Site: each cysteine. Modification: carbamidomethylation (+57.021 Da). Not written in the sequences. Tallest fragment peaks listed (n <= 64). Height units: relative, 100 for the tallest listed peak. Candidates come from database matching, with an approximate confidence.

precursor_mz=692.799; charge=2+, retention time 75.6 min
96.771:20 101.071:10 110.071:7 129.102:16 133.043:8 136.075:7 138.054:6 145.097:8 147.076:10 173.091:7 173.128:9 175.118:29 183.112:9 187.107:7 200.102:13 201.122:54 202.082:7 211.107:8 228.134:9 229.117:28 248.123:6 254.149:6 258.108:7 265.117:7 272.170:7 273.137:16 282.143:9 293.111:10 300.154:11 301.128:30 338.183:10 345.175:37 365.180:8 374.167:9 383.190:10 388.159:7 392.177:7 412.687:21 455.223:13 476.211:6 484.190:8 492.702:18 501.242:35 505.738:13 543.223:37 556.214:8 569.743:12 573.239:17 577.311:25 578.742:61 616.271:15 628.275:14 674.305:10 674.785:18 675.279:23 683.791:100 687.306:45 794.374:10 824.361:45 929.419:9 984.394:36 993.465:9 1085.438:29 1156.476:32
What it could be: {"EVATCHADYYR": "99%"}
Modified residues: only the fixed ones
Theoretical neutral mass: 1383.5877 Da
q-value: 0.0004
Order not fixed by the main ion series: none
Peak identities: 683.791: precursor-H2O 2+ | 578.742: y9 2+ | 201.122: a2 | 687.306: y5 | 824.361: y6 | 543.223: y8 2+ | 984.394: y7 | 501.242: y3 | 1156.476: y9 | 1085.438: y8 | 175.118: y1 | 229.117: b2 | 412.687: y6 2+ | 492.702: y7 2+ | 616.271: y4 | 628.275: y10 2+ | 300.154: b3 | 383.190: b4-H2O | 338.183: y2 | 282.143: b3-H2O | 484.190: y7-NH3 2+ | 211.107: b2-H2O | 145.097: internal AT-CO | 133.043: imm C(cam) | 110.071: imm H | 136.075: imm Y | 173.091: internal AT

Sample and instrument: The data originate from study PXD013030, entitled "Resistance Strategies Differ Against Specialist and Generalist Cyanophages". Sample details: organism: Synechococcus; treatment: cyanophage infection. Proteins were proteolysed with trypsin. The measurements used Q Exactive as the mass spectrometer and HCD for fragmentation.